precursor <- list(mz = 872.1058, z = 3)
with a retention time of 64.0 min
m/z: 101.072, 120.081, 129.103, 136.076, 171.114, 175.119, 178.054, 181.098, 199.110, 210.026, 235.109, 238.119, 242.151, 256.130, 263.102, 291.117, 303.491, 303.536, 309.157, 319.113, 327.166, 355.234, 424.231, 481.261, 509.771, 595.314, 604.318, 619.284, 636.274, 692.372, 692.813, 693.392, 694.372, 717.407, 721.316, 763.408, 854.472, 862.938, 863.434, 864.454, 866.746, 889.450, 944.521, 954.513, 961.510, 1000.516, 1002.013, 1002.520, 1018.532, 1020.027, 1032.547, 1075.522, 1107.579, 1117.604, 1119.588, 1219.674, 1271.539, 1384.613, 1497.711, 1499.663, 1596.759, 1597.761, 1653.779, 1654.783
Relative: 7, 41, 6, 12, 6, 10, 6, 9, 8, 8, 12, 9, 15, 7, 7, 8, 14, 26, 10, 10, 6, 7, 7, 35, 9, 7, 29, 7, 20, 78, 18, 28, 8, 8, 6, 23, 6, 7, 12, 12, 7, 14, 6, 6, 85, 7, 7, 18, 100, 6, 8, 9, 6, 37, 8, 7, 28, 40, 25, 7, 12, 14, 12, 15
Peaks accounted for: 175.119 y1+, 595.314 y5+, 692.372 y6+, 763.408 y7+, 864.454 y8+, 961.510 y9+, 481.261 y9++, 1018.532 y10+, 509.771 y10++, 1117.604 y11+, 263.102 b2+, 1271.539 b10+, 636.274 b10++, 1384.613 b11+, 692.813 b11++, 1497.711 b12+, 1596.759 b13+, 1653.779 b14+, 1000.516 y10-H2O+, 235.109 a2+, 171.114 internal-PT-CO, 181.098 internal-PT-H2O, 199.110 internal-PT, 238.119 internal-GPT-H2O, 256.130 internal-GPT, 327.166 internal-GPTA, 101.072 Q immonium, 120.081 F immonium, 1597.761 b13+ 13C, 1654.783 b14+ 13C
Potential peptides: {"DFDQAFERFDLIVGPTAPTTAFR": "almost certain, 99%"}
Modified residues: none; Elemental formula: C120H176N30O36; Precursor error: +3.5 ppm; Matched intensity: 67%; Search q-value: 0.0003; Neutral mass: 2613.296 Da; Order not shown by the fragments: D1-F2, D3-D10, T19-F22

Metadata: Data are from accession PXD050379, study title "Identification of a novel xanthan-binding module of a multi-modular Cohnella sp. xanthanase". Biological source: Cohnella sp. Experimental condition: strain: 56 VKM B-36720; genome: JAZDQE000000000; material: culture supernatant (secretome); extract: in-gel tryptic digest. The sample was digested using trypsin. Precursors were fragmented using HCD; instrument: Q Exactive HF.